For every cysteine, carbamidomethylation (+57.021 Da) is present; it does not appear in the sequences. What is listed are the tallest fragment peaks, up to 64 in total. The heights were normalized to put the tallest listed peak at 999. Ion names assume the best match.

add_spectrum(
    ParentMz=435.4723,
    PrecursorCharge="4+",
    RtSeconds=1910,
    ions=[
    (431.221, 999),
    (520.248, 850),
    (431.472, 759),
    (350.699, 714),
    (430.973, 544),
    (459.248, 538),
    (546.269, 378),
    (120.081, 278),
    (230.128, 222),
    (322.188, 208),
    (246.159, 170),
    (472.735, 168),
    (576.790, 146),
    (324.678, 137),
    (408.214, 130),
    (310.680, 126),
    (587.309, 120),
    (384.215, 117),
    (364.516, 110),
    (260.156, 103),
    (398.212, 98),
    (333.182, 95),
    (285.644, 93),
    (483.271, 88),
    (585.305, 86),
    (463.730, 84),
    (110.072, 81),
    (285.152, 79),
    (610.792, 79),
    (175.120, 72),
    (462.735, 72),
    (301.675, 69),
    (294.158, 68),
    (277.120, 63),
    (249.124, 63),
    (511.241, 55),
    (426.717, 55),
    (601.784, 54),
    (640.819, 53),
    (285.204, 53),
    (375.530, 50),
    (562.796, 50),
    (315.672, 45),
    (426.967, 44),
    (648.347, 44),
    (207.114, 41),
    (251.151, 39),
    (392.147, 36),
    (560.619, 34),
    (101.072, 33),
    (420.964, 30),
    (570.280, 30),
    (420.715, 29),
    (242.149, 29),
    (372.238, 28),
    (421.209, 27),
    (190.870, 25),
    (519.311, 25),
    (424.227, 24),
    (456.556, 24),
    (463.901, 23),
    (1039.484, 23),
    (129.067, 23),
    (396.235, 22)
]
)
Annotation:
101.07  immonium Q
110.07  immonium H
120.08  immonium F
175.12  y1
230.13  y3++
242.15  int IQ
249.12  int FE-CO
251.15  b4-H2O++
260.16  b4++
277.12  int FE
285.20  b2
285.64  y4-NH3++
294.16  y4++
315.67  b5-H2O++
322.19  y2
324.68  b5++
350.70  y5++
364.52  y8+++
372.24  b3
392.15  int FED
398.21  b6++
408.21  y6++
430.97  prec-H2O++++
431.22  prec-NH3++++
431.47  prec-NH3++++ M+1
456.56  y10+++
459.25  y3
462.74  b7++
463.73  y7-H2O++
472.74  y7++
511.24  b8-H2O++
519.31  b4
520.25  b8++
546.27  y8++
570.28  y4-NH3
576.79  b9++
587.31  y4
601.78  y9-H2O++
610.79  y9++
640.82  b10++
648.35  b5
1039.48  b8
Top hit: RKSFEFEDIQHFR
Assignment confidence: very strong, 99%
Formula: C79H115N23O22; Monoisotopic mass: 1737.8587 Da; Precursor mass error: +0.8 ppm; Precursor neutral mass: 1737.860 Da; Residues the ladder does not order: R1-K2

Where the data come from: The sample: run type: standard. Peptides were fragmented with HCD. Material: synthetic peptides.